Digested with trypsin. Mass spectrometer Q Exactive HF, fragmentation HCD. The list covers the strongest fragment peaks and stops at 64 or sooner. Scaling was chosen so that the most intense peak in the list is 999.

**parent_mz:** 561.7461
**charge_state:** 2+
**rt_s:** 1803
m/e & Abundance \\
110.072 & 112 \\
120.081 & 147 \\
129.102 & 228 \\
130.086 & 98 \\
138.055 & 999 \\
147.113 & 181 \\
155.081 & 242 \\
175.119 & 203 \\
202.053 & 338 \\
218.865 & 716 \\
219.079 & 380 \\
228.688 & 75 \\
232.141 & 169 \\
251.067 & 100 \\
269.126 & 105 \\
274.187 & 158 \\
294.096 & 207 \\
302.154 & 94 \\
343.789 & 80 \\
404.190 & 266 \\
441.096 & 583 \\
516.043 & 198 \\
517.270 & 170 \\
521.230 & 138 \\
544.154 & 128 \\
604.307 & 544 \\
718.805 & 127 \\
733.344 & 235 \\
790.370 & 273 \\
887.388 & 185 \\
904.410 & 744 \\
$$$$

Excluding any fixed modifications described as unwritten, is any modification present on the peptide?
Yes, this peptide carries oxidation on M2 and carbamidomethylation on D8.

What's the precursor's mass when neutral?
1121.478 Da, obtained as 2 × (m/z − 1.00728).

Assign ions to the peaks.
y8 904.41 | y5 604.31 | b2 219.08 | y7 790.37 | y3 404.19 | b2-64 155.08 | y6 733.34 | y1 175.12 | y8-17 887.39 | y4 517.27 | y2 232.14 | b3-64 269.13

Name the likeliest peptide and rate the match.
AM[Oxidation]NGESLD[Carbamidomethyl]GR 0.90